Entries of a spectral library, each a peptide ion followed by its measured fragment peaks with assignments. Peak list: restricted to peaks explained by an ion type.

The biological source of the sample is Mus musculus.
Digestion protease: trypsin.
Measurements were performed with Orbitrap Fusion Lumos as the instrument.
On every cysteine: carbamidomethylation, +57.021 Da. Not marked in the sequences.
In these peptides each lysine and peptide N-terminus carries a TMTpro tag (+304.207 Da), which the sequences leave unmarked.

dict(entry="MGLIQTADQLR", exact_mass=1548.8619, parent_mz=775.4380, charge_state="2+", mz=[158.0921,175.1186,271.1745,288.2025,305.2140,398.2507,399.2344,408.2593,416.1772,416.2609,436.2542,493.2755,531.2875,578.3646,602.3250,606.3593,703.3707,719.4431,814.4051,831.4299,847.5005,944.5129,1057.5964,1114.6182,1134.6113], y=[18,52,10,7,28,8,7,9,7,100,17,19,8,12,6,42,6,23,7,6,9,10,6,18,6], label=["y1-NH3","y1","y2-NH3","y2","intact tag","y3-H2O","y3-NH3","a1","int(QTAD)","y3","b1","b2","y4","a3","y5","b3","y6","b4","y7-NH3","y7","b5","y8","y9","y10","b8"])
P(correct): 0.99